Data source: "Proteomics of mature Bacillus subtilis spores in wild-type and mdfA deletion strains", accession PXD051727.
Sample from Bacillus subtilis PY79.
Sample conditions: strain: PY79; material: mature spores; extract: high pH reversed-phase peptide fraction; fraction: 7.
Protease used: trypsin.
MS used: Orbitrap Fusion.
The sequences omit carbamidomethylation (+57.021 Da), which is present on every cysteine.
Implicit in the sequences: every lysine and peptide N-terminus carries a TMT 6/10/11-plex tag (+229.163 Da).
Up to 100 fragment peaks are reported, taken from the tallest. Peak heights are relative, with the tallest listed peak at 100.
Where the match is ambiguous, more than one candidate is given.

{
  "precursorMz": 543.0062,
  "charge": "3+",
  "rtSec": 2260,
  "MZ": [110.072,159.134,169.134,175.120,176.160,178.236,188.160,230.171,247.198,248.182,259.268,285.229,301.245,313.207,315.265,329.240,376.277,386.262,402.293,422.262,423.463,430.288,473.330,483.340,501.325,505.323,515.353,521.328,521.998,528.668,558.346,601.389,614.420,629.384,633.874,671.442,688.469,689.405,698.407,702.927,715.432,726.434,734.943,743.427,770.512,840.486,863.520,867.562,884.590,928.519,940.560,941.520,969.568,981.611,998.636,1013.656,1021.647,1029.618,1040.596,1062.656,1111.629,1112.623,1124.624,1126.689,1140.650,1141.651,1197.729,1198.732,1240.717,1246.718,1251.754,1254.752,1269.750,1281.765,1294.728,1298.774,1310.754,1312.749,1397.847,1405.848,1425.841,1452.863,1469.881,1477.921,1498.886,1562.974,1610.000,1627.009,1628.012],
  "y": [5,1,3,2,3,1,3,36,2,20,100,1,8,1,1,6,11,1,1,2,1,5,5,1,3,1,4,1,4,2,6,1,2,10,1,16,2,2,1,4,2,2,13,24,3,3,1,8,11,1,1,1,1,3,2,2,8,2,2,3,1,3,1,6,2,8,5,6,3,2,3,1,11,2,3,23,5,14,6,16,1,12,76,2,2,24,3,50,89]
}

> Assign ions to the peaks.
y(1) +K 376.28, y(4) +GVR 688.47, y(6) +PV 884.59, y(7) +N 998.64, y(9) +GA 1126.69, y(10) +A 1197.73, y(11) +T 1298.77, b(1) +V 329.24, b(2) +T 430.29, b(3) +A 501.33, b(4) +G 558.35, b(5) +A 629.38, b(6) +N 743.43, b(7) +P 840.49, y(2)-17 515.35, y(3)-17 614.42, y(4)-17 671.44, y(5)-17 770.51, y(6)-17 867.56, y(7)-17 981.61, a(1) 301.25, a(2) 402.29, a(3) 473.33, a(5) 601.39, a(6) 715.43, precursor 1627.01, tag ion 230.17, y(10) 13C 1198.73, precursor 13C 1628.01

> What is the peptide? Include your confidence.
1. VTAGANPVGVRK 0.99

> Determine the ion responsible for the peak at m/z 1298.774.
The signal at m/z 1298.774 is annotated y(11): the last 11 residues (TAGANPVGVRK), charge 1+.

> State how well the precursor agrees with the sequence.
From the calculated m/z, 543.0067, an error of -0.9 ppm follows.